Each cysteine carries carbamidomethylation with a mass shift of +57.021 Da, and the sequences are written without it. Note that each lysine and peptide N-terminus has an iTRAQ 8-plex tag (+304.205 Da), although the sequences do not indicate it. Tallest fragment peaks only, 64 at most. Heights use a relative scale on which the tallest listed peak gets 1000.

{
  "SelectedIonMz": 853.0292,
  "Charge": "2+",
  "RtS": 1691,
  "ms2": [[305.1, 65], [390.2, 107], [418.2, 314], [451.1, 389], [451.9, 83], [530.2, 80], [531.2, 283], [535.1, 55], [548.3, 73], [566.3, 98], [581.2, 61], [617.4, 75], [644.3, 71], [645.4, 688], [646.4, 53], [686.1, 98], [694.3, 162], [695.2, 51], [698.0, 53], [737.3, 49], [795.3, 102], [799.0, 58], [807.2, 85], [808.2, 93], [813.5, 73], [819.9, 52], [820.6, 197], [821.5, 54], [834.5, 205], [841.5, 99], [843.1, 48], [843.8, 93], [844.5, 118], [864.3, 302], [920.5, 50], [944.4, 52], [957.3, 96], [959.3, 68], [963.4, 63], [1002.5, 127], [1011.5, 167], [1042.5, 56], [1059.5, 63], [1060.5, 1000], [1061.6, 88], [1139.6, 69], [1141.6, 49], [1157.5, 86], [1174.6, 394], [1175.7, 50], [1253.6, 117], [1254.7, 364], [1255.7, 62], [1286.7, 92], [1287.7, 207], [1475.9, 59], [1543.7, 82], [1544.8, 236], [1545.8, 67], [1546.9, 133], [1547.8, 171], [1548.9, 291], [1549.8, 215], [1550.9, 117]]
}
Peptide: LLNPVGLQDK, almost certain
Precursor mass error: +2.5 ppm; Matched intensity: 60%; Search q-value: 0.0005; Observed mass: 1704.044 Da
Annotated peaks: 451.1 [y1+]; 566.3 [y2+]; 694.3 [y3+]; 864.3 [y5+]; 963.4 [y6+]; 1060.5 [y7+]; 1174.6 [y8+]; 1287.7 [y9+]; 644.3 [y9++]; 418.2 [b1+]; 645.4 [b3+]; 841.5 [b5+]; 1011.5 [b7+]; 1139.6 [b8+]; 1254.7 [b9+]; 548.3 [y2-H2O+]; 1042.5 [y7-H2O+]; 1157.5 [y8-NH3+]; 390.2 [a1+]; 617.4 [a3+]; 813.5 [a5+]; 531.2 [b2+ or y7++]; 843.8 [precursor-H2O++]; 646.4 [b3+ isotope]; 695.2 [y3+ isotope]; 1061.6 [y7+ isotope]; 1175.7 [y8+ isotope]; 1255.7 [b9+ isotope]

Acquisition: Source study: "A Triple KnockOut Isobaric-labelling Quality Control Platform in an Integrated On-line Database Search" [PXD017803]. Sample: Saccharomyces cerevisiae. Yeast digests labelled with TMTpro following the SL-TMT protocol; analysed on Orbitrap Fusion/Fusion Lumos by real-time search SPS-MS3 or high-resolution MS2. Digestion protease: trypsin. Fragmentation = CID. MS2 resolution: low (0.5 m/z tolerance).